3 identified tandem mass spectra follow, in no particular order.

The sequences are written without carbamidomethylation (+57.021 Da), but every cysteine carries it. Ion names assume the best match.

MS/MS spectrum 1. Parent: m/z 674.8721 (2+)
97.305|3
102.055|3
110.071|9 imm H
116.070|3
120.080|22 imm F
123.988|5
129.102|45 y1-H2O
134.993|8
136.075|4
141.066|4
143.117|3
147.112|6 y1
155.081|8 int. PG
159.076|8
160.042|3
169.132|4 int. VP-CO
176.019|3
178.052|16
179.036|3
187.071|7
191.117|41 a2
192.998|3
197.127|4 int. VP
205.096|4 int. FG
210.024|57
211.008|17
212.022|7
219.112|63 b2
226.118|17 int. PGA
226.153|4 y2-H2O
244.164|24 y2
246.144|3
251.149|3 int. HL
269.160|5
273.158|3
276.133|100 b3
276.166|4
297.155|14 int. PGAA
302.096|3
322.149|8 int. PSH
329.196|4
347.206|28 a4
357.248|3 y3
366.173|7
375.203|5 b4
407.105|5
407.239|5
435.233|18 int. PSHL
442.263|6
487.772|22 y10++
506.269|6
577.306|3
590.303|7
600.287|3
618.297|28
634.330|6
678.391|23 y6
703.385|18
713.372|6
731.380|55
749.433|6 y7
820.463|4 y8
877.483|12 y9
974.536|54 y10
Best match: AFGVPGAAPSHLPK (prob. 99%)
Calculated monoisotopic mass: 1347.7299 Da
Share of listed intensity explained: 62%
Source protein: Retroviral-like aspartic protease 1 (ASPRV1, Q53RT3)
Location: 171-184
Protein's organism: Homo sapiens
Observed mass: 1347.730 Da

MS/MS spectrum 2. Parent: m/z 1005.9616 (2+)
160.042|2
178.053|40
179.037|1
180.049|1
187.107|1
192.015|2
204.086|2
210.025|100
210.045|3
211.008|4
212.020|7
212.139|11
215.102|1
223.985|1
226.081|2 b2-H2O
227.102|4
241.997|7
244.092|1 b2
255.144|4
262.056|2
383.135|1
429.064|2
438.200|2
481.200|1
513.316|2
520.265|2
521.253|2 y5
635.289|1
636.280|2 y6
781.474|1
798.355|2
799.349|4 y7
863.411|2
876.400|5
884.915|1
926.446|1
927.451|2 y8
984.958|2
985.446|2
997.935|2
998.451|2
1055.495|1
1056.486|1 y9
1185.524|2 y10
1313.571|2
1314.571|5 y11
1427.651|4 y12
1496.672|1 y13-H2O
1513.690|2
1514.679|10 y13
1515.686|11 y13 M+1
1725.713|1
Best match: [+42.0106]-SNPRSLEEEKYDMSGAR (prob. 90%)
Calculated monoisotopic mass: 2009.9113 Da
Share of listed intensity explained: 17%
Source protein: Caspase-14 (CASP14, P31944)
Location: 2-18
Protein's organism: Homo sapiens
Observed mass: 2009.909 Da

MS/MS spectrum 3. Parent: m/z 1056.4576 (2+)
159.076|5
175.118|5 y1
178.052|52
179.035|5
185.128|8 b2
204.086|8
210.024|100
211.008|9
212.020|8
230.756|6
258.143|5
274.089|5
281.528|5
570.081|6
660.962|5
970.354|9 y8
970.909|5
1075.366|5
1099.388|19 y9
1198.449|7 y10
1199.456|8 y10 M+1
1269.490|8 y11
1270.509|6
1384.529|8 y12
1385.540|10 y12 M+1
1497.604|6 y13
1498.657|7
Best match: ALASGGSALDAVESGCAMCER (prob. 90%)
Calculated monoisotopic mass: 2110.9082 Da
Share of listed intensity explained: 26%
Source protein: N(4)-(beta-N-acetylglucosaminyl)-L-asparaginase (AGA, P20933)
Location: 46-66
Protein's organism: Homo sapiens
Observed mass: 2110.901 Da

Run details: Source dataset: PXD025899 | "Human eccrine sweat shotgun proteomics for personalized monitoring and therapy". The sample analysed here came from Homo sapiens. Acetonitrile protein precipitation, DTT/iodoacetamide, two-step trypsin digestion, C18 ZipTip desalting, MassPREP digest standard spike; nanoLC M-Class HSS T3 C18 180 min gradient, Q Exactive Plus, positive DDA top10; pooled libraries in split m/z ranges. Recorded for this sample: run type: pooled QC. Protein digestion was performed with trypsin. Fragmentation by HCD; spectra measured on Q Exactive Plus.